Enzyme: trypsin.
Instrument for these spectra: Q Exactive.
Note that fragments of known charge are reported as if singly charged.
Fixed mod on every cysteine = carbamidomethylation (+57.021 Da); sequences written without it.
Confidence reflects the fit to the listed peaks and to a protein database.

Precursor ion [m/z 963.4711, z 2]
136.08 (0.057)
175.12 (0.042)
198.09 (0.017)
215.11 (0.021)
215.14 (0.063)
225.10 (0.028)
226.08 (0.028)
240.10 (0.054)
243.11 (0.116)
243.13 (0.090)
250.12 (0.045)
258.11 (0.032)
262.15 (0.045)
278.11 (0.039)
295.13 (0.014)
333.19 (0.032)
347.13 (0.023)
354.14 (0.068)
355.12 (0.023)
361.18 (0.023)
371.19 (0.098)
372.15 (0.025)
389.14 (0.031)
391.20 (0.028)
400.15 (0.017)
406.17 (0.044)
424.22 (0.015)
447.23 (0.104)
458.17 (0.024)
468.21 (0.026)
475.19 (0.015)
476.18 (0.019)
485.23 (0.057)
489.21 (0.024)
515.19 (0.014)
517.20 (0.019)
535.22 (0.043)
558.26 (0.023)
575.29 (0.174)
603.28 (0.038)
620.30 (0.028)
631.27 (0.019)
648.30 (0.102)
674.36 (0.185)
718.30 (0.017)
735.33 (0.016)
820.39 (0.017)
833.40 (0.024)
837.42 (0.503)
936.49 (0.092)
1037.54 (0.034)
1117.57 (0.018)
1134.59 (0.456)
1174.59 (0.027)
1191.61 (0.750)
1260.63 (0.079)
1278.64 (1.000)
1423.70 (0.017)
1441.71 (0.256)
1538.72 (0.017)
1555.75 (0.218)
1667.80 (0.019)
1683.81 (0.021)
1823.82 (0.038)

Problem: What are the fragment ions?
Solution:
* 136.08 = imm Y
* 175.12 = y1
* 215.11 = internal QN-CO
* 215.14 = a2
* 240.10 = internal EQ-H2O
* 243.11 = internal QN
* 243.13 = b2
* 250.12 = internal NY-CO
* 258.11 = internal EQ
* 262.15 = y2
* 278.11 = internal NY
* 333.19 = y3
* 354.14 = internal EQN-H2O
* 371.19 = b3
* 372.15 = internal EQN
* 391.20 = internal YVQ
* 406.17 = internal QNY
* 447.23 = y4
* 468.21 = b4-NH3
* 485.23 = b4
* 535.22 = internal EQNY
* 558.26 = y5-NH3
* 575.29 = y5
* 620.30 = a5
* 631.27 = b5-NH3
* 648.30 = b5
* 674.36 = y6
* 718.30 = b6-NH3
* 735.33 = b6
* 820.39 = y7-NH3
* 833.40 = y15-H2O^2+
* 837.42 = y7
* 936.49 = y8
* 1037.54 = y9
* 1117.57 = y10-NH3
* 1134.59 = y10
* 1174.59 = y11-NH3
* 1191.61 = y11
* 1260.63 = y12-H2O
* 1278.64 = y12
* 1423.70 = y13-H2O
* 1441.71 = y13
* 1538.72 = y14-NH3
* 1555.75 = y14
* 1683.81 = y15

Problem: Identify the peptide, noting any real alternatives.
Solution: IEQNYSGPTVYVQNASR (confident)